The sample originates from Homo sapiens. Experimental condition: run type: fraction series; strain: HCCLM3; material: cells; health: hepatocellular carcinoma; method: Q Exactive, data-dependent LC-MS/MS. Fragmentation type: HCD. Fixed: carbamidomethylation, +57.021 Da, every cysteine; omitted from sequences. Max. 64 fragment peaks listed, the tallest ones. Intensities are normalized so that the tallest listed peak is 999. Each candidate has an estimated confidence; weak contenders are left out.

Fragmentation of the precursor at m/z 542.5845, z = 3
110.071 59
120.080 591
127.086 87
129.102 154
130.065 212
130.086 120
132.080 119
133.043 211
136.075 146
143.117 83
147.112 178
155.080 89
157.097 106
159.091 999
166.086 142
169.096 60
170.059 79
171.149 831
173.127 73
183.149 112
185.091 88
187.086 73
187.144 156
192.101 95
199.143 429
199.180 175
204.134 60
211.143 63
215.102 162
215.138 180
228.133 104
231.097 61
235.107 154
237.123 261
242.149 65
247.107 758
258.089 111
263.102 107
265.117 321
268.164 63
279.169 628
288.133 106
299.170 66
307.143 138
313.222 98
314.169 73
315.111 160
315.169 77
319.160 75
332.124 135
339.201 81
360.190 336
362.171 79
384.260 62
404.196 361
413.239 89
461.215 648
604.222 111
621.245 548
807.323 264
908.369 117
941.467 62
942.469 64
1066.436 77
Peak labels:
147.112  y1
307.143  y2
404.196  y3
461.215  y4
621.245  y5
807.323  y6
908.369  y7
1066.436  y9
199.143  b2
413.239  b4
129.102  y1-H2O
130.086  y1-NH3
604.222  y5-NH3
171.149  a2
127.086  internal GP-CO
155.080  internal GP
215.102  internal VD
235.107  internal FS
258.089  internal PC
263.102  internal DF
288.133  internal TW
314.169  internal VVD
315.111  internal CGP
362.171  internal VDF
120.080  immonium F
133.043  immonium C(cam)
159.091  immonium W
Best candidate: VVVDFSATWCGPCK (prob. 0.99)
Mods: only the fixed ones
Formula: C72H108N18O21S2
Monoisotopic mass: 1624.7378 Da
Bonds covered: 10 of 13
From protein: Thioredoxin (TXN, P10599)
Taxon: Homo sapiens